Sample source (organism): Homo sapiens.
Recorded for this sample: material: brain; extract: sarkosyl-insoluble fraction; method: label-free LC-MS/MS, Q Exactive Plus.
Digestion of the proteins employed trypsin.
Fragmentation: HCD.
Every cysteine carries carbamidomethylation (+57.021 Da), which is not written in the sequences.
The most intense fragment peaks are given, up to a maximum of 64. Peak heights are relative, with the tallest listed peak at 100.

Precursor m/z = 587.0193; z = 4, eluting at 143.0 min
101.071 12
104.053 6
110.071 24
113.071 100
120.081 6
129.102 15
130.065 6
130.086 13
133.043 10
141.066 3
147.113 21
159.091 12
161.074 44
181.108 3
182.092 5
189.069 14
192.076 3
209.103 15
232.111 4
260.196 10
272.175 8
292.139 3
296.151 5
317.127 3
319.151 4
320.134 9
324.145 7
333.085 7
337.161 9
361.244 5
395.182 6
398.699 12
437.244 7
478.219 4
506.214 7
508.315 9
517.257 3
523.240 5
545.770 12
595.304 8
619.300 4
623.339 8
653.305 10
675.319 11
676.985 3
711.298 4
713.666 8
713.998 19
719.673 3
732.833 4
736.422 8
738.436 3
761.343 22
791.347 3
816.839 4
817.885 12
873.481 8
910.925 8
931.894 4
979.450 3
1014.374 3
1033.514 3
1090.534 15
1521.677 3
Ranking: {"GMQAHWIGDCVGCHLDFTLK": "99%"}
Formula: C102H153N29O29S3
Error: -3.0 ppm
Share of listed intensity explained: 66%
Cleavages seen: 18 of 19
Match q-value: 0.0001
Protein match: Leucine--tRNA ligase, mitochondrial (LARS2, Q15031)
Organism: Homo sapiens
Neutral mass: 2344.048 Da
Residues the ladder does not order: G1-M2
Marked peaks:
101.071,imm Q
104.053,imm M
110.071,imm H
120.081,imm F
129.102,y1-H2O
130.086,y1-NH3
133.043,imm C(cam)
147.113,y1
159.091,imm W
161.074,a2
181.108,int AH-CO
189.069,b2
209.103,int AH
260.196,y2
296.151,int HW-CO
317.127,b3
324.145,int HW
333.085,int GDC
337.161,int QAH
361.244,y3
395.182,int AHW
437.244,y7^2
508.315,y4
517.257,y8^2
523.240,int QAHW
545.770,y9^2
595.304,y10^2
623.339,y5
653.305,y16^3
675.319,y11^2
676.985,y17^3
711.298,b6
719.673,y18^3
732.833,y12^2
736.422,y6
761.343,y13^2
817.885,y14^2
873.481,y7
910.925,y15^2
979.450,y16^2
1033.514,y8
1090.534,y9
1521.677,y13